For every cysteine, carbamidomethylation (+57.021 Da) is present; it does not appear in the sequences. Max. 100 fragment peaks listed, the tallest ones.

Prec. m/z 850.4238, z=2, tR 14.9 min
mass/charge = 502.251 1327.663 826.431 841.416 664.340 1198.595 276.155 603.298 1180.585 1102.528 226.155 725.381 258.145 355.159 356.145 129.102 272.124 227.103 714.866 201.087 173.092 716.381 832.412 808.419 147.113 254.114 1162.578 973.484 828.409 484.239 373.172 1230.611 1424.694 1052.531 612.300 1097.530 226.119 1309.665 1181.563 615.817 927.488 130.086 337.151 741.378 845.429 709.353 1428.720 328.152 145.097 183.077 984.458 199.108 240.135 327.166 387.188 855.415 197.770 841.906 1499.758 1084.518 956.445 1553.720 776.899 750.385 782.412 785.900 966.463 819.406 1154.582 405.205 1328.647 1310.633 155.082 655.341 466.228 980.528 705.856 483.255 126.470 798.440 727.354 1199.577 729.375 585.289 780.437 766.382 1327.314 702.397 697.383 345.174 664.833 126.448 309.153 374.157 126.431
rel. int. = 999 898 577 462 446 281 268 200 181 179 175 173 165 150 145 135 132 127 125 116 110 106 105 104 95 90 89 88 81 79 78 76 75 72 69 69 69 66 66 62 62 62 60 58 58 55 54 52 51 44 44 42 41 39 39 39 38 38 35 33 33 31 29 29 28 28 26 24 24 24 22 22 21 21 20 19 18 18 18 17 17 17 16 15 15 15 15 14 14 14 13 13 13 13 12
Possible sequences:
1. EAATPKEQELTPEEK, probability 99%
Modifications: none
Theoretical neutral mass: 1698.8312 Da
Matched intensity: 80%
Bonds covered: 13 of 14
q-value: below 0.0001
Protein: PWWP domain-containing protein (SMACR_04341, A0A8S9A1I4)
Organism: Sordaria macrospora
Observed mass: 1698.833 Da
Order not fixed by the main ion series: P12-E13
Marked peaks: y1-H2O+ at 129.102, y1-NH3+ at 130.086, y1+ at 147.113, a2+ at 173.092, b2-H2O+ at 183.077, internal TP at 199.108, b2+ at 201.087, internal PK at 226.155, internal PE at 227.103, b3-H2O+ at 254.114, y2-H2O+ at 258.145, b3+ at 272.124, y2+ at 276.155, internal TPE at 328.152, b4-H2O+ at 355.159, internal PEE at 356.145, b4+ at 373.172, y3-H2O+ at 387.188, internal PKEQ at 483.255, y4-H2O+ at 484.239, y4+ at 502.251, y5-H2O+ at 585.289, y5+ at 603.298, internal PKEQE at 612.300, y10++ at 615.817, y11-H2O++ at 655.341, y11++ at 664.340, y12-H2O++ at 705.856, b7-H2O+ at 709.353, y12++ at 714.866, y6+ at 716.381, internal PKEQEL at 725.381, b7+ at 727.354, y13-H2O++ at 741.378, y13++ at 750.385, y14-H2O++ at 776.899, y14++ at 785.900, p-H2O++ at 841.416, p-NH3++ at 841.906, y7+ at 845.429, b8+ at 855.415, y8-NH3+ at 956.445, b9-H2O+ at 966.463, y8+ at 973.484, b9+ at 984.458, y9-H2O+ at 1084.518, y9+ at 1102.528, b11-H2O+ at 1180.585, b11-NH3+ at 1181.563, b11+ at 1198.595, y10+ at 1230.611, y11-H2O+ at 1309.665, y11-NH3+ at 1310.633, y11+ at 1327.663, b13+ at 1424.694, y12+ at 1428.720, y13+ at 1499.758, b14+ at 1553.720

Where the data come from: Biological source: Sordaria macrospora. Sample conditions: strain: R19027 (wild type); genotype: wild type; genome: PRJNA391581; material: mycelium; time: 7 days; medium: BMM liquid medium; method: trypsin digestion, pH 8. Proteins were proteolysed with trypsin.